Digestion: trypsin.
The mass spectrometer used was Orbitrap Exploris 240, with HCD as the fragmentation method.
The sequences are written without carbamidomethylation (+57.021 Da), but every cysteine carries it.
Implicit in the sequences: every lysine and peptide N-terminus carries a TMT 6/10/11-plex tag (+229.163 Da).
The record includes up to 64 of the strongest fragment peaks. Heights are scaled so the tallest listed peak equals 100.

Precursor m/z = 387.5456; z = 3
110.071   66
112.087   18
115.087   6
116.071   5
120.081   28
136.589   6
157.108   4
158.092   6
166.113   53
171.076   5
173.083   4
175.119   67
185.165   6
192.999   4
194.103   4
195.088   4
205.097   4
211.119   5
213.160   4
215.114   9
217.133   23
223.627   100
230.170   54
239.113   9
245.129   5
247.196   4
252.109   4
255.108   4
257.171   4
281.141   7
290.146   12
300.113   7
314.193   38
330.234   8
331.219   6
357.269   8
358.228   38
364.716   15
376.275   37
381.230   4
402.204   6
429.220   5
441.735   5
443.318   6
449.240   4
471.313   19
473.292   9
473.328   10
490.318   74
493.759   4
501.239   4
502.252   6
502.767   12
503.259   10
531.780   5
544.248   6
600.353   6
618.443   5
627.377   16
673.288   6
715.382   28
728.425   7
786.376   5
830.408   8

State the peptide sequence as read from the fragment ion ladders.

Precursor at m/z 387.5456 and 3+, hence neutral mass 1159.615 Da.

The b ions, taken from the N-terminus, build up from a proton (1.007):
b1 358.228: +357.221 = Q with the terminal +229.16
b2 471.313: +113.085 = L/I
b3 600.353: +129.040 = E
b4 715.382: +115.029 = D
b5 830.408: +115.026 = D
Subtract the last b ion from the whole peptide (MH+, less water): 312.20 = tentatively R + R

Result: QLEDD[312.20], incomplete where a mass is shown. L stands for leucine or isoleucine, which have the same mass.

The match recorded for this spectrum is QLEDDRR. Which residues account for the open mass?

RR weighs 312.202, for the gap of 312.20.
The whole peptide comes to 1159.615 Da, against 1159.615 measured.

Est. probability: 99%
What each peak is: 175.12 y1; 331.22 y2; 166.11 y2 2+; 223.63 y3 2+; 281.14 y4 2+; 402.20 y6 2+; 358.23 b1; 471.31 b2; 600.35 b3; 715.38 b4; 830.41 b5; 493.76 b6 2+; 157.11 y1-H2O; 158.09 y1-NH3; 314.19 y2-NH3; 429.22 y3-NH3; 215.11 y3-NH3 2+; 544.25 y4-NH3; 673.29 y5-NH3; 786.38 y6-NH3; 330.23 a1; 443.32 a2; 112.09 imm(R-NH3); 230.17 cleaved tag